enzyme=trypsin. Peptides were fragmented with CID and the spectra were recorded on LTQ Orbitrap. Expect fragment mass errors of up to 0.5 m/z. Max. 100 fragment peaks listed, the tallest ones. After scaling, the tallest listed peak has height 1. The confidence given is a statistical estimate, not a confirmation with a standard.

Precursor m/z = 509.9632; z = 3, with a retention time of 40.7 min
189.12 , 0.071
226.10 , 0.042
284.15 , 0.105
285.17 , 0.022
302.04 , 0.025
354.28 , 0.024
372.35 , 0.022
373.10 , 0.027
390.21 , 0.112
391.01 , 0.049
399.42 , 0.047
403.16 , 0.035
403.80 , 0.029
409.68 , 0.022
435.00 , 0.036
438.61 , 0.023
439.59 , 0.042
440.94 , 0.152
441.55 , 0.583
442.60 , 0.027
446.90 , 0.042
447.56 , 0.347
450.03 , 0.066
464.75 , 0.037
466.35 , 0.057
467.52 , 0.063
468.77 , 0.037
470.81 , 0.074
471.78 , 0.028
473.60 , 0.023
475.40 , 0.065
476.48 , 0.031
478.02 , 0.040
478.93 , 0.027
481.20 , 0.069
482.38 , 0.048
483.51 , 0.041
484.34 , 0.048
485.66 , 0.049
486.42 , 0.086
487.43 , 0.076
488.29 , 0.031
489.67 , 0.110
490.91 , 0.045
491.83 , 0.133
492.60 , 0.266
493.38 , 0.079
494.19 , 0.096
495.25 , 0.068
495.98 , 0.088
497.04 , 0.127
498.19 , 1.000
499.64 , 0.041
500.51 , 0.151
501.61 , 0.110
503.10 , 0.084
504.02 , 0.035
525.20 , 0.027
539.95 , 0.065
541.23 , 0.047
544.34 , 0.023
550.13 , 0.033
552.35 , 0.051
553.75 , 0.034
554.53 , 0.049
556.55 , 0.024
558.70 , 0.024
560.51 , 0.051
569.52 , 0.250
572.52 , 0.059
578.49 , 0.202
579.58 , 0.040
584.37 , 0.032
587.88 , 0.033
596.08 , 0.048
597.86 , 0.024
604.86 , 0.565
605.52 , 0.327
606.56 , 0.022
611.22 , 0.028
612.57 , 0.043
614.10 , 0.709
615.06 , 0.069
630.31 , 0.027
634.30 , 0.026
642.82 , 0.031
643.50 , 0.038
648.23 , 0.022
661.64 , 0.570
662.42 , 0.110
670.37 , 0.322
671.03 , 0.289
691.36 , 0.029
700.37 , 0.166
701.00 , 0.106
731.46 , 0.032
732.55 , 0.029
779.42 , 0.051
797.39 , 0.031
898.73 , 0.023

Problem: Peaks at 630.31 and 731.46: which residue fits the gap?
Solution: The separation is 101.15, consistent with threonine (T) at residue mass 101.05.

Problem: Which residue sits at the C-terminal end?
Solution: K = lysine.

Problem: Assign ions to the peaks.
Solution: 372.35 -> y3+ +KPK; 500.51 -> y4+ +K; 700.37 -> y6+ +AE; 578.49 -> y10++; 614.10 -> y11++ +A; 670.37 -> y12++ +I; 447.56 -> y12+++; 189.12 -> b2+ +ST; 630.31 -> b6+; 731.46 -> b7+ +T; 390.21 -> y7-H2O++; 604.86 -> y11-H2O++; 661.64 -> y12-H2O++; 284.15 -> b3-H2O+

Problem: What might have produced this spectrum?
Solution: STIAEKTPAEKKPK (high, 99%)

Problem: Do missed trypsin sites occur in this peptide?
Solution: n = 2; after K6 and K11.

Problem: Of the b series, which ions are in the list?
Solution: b2, b6 and b7.